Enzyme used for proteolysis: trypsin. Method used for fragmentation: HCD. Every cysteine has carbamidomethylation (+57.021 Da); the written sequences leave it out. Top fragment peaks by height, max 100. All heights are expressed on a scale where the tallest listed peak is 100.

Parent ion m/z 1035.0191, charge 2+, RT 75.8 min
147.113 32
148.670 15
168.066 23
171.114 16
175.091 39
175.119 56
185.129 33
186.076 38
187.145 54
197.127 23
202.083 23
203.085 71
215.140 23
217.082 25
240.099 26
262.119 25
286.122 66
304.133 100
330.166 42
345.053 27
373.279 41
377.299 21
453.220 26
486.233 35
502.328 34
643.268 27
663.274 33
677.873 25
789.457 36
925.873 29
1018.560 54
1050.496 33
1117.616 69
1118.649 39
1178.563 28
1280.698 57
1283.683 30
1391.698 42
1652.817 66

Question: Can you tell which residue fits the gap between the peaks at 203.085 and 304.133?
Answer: Gap of 101.048 observed, consistent with residue mass 101.048 for threonine (T).

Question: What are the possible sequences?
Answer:
- MATIDEQYVTQTWELLK: 0.99

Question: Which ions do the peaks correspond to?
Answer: y1 147.11, a2 175.09, int. TI-28 187.15, int. TI-18 197.13, b2 203.09, int. TI 215.14, b3-18 286.12, b3 304.13, int. TID 330.17, y3 373.28, y4 502.33, b6-18 643.27, y6 789.46, y8 1018.56, y9 1117.62, y10 1280.70, y11-17 1391.70, y13 1652.82